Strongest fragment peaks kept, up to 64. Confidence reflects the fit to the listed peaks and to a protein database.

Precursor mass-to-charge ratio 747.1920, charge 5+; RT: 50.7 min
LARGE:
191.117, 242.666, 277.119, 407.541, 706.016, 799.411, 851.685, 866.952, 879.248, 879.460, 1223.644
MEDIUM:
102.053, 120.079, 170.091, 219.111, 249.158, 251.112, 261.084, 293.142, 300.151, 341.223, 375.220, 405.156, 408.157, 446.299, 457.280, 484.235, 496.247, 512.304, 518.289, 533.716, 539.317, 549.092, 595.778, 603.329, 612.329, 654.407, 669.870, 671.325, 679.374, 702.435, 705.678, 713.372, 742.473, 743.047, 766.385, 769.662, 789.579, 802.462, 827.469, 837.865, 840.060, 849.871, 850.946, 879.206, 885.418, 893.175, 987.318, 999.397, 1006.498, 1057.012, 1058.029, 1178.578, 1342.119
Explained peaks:
- 457.280: y4
- 885.418: y16++
- 1006.498: y18++
- 671.325: y18+++
- 1057.012: y19++
- 766.385: y21+++
- 799.411: y22+++
- 219.111: b2
- 1223.644: b12
- 612.329: b12++
- 603.329: b12-H2O++
- 191.117: a2
- 300.151: internal LAD
- 102.053: immonium E
- 120.079: immonium F
Candidate sequences:
  AFLTGPHISLADLVAITELMHPVGAGC(cam)QVFEGRPK: low, 60%

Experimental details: This one is from Homo sapiens. Sample details: strain: HepaRG; material: differentiated HepaRG cells; genotype: vector control. The peptides result from digestion with trypsin. These spectra were measured on 6550 iFunnel Q-TOF LC/MS.